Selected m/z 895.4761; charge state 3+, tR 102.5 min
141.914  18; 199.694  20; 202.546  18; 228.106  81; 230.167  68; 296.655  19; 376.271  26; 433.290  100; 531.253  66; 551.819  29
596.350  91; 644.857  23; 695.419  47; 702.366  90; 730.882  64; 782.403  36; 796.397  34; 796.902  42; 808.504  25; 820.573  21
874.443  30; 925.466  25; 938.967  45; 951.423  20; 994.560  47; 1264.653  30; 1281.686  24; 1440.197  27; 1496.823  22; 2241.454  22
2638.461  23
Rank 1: (+229.16)-DADTK(+229.16)IWN(+0.98)GMVGELVYGK(+229.16) - near certain, 99%
Modifications: a TMT 6/10/11-plex tag on the N-terminus, a TMT 6/10/11-plex tag on K5, deamidation on N8 and a TMT 6/10/11-plex tag on K18 | Molecular formula: C113[13C]12H197N24[15N]3O35S | Matched intensity: 71% | Bonds covered: 13 of 17 | Neutral mass: 2683.406 Da | Order taken from the database: D1-D3, T4-I6
Peaks accounted for: 230.167 [cleaved tag], 376.271 [y1], 433.290 [y2], 531.253 [b3], 551.819 [b6^2], 596.350 [y3], 644.857 [b7^2], 695.419 [y4], 702.366 [b8^2], 730.882 [b9^2], 796.397 [b10^2], 796.902 [b10^2+i], 808.504 [y5], 874.443 [b12^2], 938.967 [b13^2], 994.560 [y7], 1264.653 [y10-NH3], 1281.686 [y10]

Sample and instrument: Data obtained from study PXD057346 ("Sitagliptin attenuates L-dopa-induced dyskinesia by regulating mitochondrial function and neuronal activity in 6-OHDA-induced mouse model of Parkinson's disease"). Species sampled: Mus musculus. Sample conditions: run type: fraction series; material: striatum; mixed conditions: vehicle + L-dopa and sitagliptin + L-dopa; fraction: fraction 05. The proteins were cleaved with trypsin. Fragmentation: HCD; instrument: Orbitrap Exploris 240.